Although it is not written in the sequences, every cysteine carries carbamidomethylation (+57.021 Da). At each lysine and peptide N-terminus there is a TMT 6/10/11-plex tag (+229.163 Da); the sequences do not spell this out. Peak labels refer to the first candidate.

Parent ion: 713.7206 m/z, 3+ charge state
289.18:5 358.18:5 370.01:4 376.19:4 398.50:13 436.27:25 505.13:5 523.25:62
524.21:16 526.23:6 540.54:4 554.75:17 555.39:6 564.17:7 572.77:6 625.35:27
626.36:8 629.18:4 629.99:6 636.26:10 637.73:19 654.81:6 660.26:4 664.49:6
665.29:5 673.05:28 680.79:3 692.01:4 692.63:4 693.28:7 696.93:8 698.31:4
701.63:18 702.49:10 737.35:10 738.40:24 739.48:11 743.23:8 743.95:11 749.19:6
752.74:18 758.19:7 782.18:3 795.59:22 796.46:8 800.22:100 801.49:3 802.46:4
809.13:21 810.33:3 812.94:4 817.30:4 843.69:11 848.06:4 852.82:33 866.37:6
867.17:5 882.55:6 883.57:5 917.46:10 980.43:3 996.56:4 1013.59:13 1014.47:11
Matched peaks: y2 +NR 289.18, y3 +F 436.27, y4 +S 523.25, y5 +L 636.26, y6 +T 737.35, y7 +E 866.37, y8 +F 1013.59, y11++ +PSF 673.05, b1 +Q 358.18, b3 +PA 526.23, b4 +V 625.35, b5 +L 738.40, b6 +G 795.59, b10++ 637.73, b12++ +ET 752.74, b13++ +L 809.13, b14++ +S 852.82, b9-H2O++ 554.75, b13-H2O++ 800.22, y12++ or b11++ 701.63, y4 isotope 524.21, b4 isotope 626.36, b5 isotope 739.48, b6 isotope 796.46
Best match: QPAVLGPSFFETLSFNR 0.99
Modified residues: only the fixed ones; Molecular formula: C97[13C]4H152N23[15N]O27; Theoretical neutral mass: 2138.1363 Da; Share of listed intensity explained: 69%; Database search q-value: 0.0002; Source protein: Uncharacterized protein (PAPYR_2136, A0ABQ8UQW6); Location: 602-618; Species: Paratrimastix pyriformis; Neutral mass: 2138.140 Da; Stretches of unproven order: P2-A3, P7-F9, N16-R17

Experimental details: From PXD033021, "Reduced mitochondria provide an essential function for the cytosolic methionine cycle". Sample origin: Paratrimastix pyriformis. Sample conditions: material: cells; tmt channels: differential centrifugation subcellular fractions (LOPIT). The protein sample was treated with trypsin for digestion. Instrument = Orbitrap Fusion; fragmentation = CID. MS2 resolution: low (0.5 m/z tolerance).